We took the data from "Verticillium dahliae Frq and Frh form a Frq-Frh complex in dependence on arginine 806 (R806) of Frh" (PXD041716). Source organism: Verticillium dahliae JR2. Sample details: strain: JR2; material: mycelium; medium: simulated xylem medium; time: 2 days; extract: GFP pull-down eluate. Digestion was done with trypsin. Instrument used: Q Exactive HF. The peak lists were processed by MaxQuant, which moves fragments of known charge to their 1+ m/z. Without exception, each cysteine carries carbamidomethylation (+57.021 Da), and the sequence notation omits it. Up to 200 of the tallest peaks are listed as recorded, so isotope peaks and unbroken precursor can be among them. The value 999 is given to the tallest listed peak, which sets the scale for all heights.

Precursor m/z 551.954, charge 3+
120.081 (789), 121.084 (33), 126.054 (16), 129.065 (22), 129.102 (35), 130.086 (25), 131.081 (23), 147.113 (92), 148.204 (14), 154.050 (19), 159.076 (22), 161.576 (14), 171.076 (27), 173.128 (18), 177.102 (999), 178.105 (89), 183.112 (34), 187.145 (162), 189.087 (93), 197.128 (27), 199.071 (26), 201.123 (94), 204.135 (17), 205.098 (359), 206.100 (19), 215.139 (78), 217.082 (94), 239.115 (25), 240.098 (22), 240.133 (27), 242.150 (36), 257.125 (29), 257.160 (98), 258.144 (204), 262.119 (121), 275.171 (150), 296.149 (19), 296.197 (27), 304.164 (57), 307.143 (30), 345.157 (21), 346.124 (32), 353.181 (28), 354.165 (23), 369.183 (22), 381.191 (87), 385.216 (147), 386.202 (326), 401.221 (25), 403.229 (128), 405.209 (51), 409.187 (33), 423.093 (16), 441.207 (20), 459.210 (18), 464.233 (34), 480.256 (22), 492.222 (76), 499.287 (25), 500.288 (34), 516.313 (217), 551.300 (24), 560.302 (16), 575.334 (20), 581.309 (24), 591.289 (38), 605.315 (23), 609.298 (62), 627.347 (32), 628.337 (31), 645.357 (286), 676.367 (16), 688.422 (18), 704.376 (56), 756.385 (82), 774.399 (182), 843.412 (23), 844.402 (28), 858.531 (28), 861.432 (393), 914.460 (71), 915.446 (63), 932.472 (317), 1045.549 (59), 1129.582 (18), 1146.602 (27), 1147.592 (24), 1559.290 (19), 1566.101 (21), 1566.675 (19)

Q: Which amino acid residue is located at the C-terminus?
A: Lysine [K].

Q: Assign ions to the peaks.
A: imm F = 120.081 | imm F iso1 = 121.084 | y1-H2O = 129.102 | y1-NH3 = 130.086 | int. AS-CO = 131.081 | y1 = 147.113 | int. AS = 159.076 | int. VT-CO = 173.128 | a2 = 177.102 | a2 iso1 = 178.105 | int. VT-H2O = 183.112 | int. TL-CO = 187.145 | int. SE-CO = 189.087 | int. TL-H2O = 197.128 | int. SE-H2O = 199.071 | int. VT = 201.123 | b2 = 205.098 | b2 iso1 = 206.100 | int. TL = 215.139 | int. SE = 217.082 | int. LQ = 242.150 | int. QQ = 257.125 | y2-H2O = 257.160 | y2-NH3 = 258.144 | b3 = 262.119 | y2 = 275.171 | int. GFV = 304.164 | int. SEE = 346.124 | a4 = 381.191 | y3-H2O = 385.216 | y3-NH3 = 386.202 | y3 = 403.229 | b4 = 409.187 | int. SEEL = 459.210 | y4-NH3 = 499.287 | y4 = 516.313 | a6 = 581.309 | b6-H2O = 591.289 | b6 = 609.298 | y5-H2O = 627.347 | y5-NH3 = 628.337 | y5 = 645.357 | b7-H2O = 704.376 | y6-H2O = 756.385 | y6 = 774.399 | y7-H2O = 843.412 | y7-NH3 = 844.402 | y7 = 861.432 | y8-H2O = 914.460 | y8-NH3 = 915.446 | y8 = 932.472 | y9 = 1045.549 | y10-NH3 = 1129.582 | y10 = 1146.602

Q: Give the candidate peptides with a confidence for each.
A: GFGFVTLASEELQQK
Confidence: 0.99

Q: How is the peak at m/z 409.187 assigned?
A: That peak, m/z 409.187, is b4: the first 4 residues (GFGF), charge 1+.

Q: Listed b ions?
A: b2, b3, b4 and b6.

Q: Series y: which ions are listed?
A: y1, y2, y3, y4, y5, y6, y7, y8, y9 and y10.